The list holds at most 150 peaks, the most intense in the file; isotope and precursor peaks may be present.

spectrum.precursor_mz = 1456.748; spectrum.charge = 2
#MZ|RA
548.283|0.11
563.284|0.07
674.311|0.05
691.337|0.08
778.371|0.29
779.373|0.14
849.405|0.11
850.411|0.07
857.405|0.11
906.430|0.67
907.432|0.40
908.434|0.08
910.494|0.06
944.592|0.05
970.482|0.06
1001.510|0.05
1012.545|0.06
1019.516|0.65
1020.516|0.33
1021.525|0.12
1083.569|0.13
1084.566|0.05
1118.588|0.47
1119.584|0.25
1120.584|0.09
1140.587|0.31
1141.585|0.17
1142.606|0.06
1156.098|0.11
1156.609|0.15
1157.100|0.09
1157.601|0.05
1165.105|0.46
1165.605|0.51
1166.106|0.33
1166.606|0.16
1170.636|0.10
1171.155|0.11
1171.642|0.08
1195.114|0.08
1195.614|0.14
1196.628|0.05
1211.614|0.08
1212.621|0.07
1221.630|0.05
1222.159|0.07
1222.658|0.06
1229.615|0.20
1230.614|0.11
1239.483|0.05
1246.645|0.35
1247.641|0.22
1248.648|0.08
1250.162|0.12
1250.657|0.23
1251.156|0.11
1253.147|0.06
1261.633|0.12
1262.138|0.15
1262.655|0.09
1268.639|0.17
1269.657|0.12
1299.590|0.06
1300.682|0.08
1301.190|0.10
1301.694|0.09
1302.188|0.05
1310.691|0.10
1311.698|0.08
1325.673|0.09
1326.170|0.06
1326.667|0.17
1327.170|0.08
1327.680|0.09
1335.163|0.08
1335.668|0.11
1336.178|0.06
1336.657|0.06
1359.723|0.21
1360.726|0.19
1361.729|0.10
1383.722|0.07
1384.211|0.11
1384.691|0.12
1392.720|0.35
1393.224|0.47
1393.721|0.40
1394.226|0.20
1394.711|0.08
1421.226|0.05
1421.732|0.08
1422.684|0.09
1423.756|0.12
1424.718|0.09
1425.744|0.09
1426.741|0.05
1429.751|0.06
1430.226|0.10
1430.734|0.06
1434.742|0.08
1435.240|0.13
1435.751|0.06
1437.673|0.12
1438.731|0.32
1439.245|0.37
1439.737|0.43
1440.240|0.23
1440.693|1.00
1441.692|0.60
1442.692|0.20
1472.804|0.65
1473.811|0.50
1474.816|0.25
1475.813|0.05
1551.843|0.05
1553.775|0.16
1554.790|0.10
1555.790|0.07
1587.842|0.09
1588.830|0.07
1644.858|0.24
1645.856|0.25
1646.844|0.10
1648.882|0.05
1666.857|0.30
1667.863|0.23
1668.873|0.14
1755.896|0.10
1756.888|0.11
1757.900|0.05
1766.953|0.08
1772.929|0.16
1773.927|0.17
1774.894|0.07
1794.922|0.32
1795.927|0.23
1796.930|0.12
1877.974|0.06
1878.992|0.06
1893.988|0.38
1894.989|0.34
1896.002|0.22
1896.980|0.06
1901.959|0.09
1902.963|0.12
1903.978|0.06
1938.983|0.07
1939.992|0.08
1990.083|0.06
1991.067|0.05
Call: AGPSTGLPTKTEQGDLLQVLGASQGDFPK - near certain
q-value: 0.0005
Neutral mass: 2911.481 Da
Order taken from the database: P3-S4, P8-K10, G25-D26
Annotated peaks:
ion	m/z
y5	563.284
y6	691.337
y7	778.371
y8	849.405
y9	906.430
y10	1019.516
y11	1118.588
y12	1246.645
y13	1359.723
y14	1472.804
y15	1587.842
y16	1644.858
y17	1772.929
y18	1901.959
y22²⁺	1165.105
y23²⁺	1221.630
y24²⁺	1250.162
y25²⁺	1300.682
y27²⁺	1392.720
y28²⁺	1421.226
b10	910.494
b12	1140.587
b13	1268.639
b14	1325.673
b15	1440.693
b16	1553.775
b17	1666.857
b18	1794.922
b19	1893.988
b26²⁺	1261.633
b27²⁺	1335.163
b28²⁺	1383.722
y6-NH3	674.311
y10-H2O	1001.510
y12-NH3	1229.615
y17-NH3	1755.896
y22-H2O²⁺	1156.098
b13-H2O	1250.657
b15-H2O	1422.684
b25-H2O²⁺	1195.114
b25-NH3²⁺	1195.614
b26-NH3²⁺	1253.147
b27-NH3²⁺	1326.667
y7+i	779.373
y8+i	850.411
y9+i	907.432
y9+2i	908.434
y10+i	1020.516
y10+2i	1021.525
y11+i	1119.584
y11+2i	1120.584
b12+i	1141.585
y22-H2O²⁺+i	1156.609
y22²⁺+i	1165.605
y22²⁺+2i	1166.106
y22²⁺+3i	1166.606
y12-NH3+i	1230.614
y12+i	1247.641
y12+2i	1248.648
b26²⁺+i	1262.138
y25²⁺+i	1301.190
y25²⁺+2i	1301.694
y25²⁺+3i	1302.188
b27-NH3²⁺+i	1327.170
b27-NH3²⁺+2i	1327.680
b27²⁺+i	1335.668
b27²⁺+2i	1336.178
y13+i	1360.726
y13+2i	1361.729
y27²⁺+i	1393.224
y27²⁺+2i	1393.721
y27²⁺+3i	1394.226
y28²⁺+i	1421.732
b15+i	1441.692
b15+2i	1442.692
y14+i	1473.811
y14+2i	1474.816
y14+3i	1475.813
b16+i	1554.790
b16+2i	1555.790
y16+i	1645.856
b17+i	1667.863
b17+2i	1668.873
y17-NH3+i	1756.888
y17-NH3+2i	1757.900
y17+i	1773.927
b18+i	1795.927
b18+2i	1796.930
b19+i	1894.989
b19+2i	1896.002
y18+i	1902.963
y18+2i	1903.978

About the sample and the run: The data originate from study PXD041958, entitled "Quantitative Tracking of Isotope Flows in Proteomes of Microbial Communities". Proteolysis: trypsin. Which instrument and fragmentation? LTQ Orbitrap Velos and CID.